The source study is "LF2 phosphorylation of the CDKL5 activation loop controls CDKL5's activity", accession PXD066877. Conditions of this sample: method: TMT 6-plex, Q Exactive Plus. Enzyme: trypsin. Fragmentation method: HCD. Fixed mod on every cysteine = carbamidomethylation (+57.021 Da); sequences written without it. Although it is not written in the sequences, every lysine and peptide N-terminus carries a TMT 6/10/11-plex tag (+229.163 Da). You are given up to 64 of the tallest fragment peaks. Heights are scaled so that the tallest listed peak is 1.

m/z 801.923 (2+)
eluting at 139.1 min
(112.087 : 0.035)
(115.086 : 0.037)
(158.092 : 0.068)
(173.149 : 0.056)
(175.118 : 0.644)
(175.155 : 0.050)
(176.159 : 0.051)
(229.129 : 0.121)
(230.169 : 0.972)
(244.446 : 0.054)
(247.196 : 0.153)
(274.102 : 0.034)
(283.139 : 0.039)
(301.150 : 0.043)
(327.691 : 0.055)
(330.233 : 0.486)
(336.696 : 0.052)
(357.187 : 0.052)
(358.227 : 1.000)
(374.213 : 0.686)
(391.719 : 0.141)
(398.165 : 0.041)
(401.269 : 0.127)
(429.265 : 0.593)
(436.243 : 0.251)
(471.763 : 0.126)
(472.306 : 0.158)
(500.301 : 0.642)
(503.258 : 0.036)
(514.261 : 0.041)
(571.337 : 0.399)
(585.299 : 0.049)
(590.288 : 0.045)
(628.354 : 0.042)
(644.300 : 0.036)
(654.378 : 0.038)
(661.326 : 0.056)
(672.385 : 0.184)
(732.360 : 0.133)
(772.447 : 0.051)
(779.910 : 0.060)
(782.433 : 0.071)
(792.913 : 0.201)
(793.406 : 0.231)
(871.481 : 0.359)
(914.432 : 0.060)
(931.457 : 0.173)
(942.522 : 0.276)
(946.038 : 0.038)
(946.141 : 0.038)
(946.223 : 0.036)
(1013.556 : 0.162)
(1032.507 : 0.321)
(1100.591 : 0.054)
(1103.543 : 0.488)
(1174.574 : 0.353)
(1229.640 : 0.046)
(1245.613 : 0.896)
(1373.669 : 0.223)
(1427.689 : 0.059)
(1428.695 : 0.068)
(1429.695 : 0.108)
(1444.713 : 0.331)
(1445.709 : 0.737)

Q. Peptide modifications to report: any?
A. No modification to report.

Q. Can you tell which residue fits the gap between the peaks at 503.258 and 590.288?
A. The interval measures 87.030 and matches serine (S), residue mass 87.032.

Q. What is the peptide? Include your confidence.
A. QAAATQAAASEGAAR [99%]

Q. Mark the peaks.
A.
R-NH3 immonium	112.087
y1-NH3+	158.092
y1+	175.118
y2-NH3+	229.129
tag ion	230.169
SEG internal	274.102
ATQ-H2O internal	283.139
ATQ internal	301.150
a1+	330.233
y4-NH3+	357.187
b1+	358.227
y4+	374.213
a2+	401.269
b2+	429.265
a3+	472.306
b3+	500.301
y5+	503.258
b4+	571.337
y6+	590.288
y7-NH3+	644.300
b5-H2O+	654.378
y7+	661.326
b5+	672.385
y8+	732.360
b6-H2O+	782.433
precursor-H2O++	792.913
precursor-NH3++	793.406
b7+	871.481
y10-NH3+	914.432
y10+	931.457
b8+	942.522
b9+	1013.556
y11+	1032.507
b10+	1100.591
y12+	1103.543
y13+	1174.574
b11+	1229.640
y14+	1245.613